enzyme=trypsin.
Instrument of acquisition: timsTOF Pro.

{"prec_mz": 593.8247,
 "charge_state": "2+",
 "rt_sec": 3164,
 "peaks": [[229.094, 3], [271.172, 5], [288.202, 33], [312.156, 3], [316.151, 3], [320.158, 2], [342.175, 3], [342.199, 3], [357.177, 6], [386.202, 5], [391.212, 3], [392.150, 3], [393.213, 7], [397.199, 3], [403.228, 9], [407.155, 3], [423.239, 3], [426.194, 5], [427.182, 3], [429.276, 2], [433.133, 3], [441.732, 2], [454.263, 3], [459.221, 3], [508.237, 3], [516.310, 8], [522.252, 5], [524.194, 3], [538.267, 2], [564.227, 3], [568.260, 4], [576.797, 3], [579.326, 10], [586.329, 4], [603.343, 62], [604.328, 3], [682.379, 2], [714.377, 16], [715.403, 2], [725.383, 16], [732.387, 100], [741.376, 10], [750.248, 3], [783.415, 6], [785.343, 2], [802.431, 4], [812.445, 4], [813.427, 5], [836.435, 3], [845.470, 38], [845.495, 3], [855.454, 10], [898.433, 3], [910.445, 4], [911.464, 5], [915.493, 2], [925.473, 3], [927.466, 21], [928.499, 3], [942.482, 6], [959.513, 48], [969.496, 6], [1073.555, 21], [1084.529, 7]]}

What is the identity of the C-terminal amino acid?
R, arginine.

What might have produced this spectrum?
LNNLESLDLR
Estimated confidence: near certain, 99%

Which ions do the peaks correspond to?
- 288.202: y2
- 403.228: y3
- 516.310: y4
- 603.343: y5
- 732.387: y6
- 845.470: y7
- 423.239: y7^2+
- 959.513: y8
- 1073.555: y9
- 342.175: b3
- 271.172: y2-NH3
- 386.202: y3-NH3
- 714.377: y6-H2O
- 942.482: y8-NH3
- 229.094: internal NN
- 316.151: internal SLD
- 342.199: internal LDL
- 357.177: internal NLE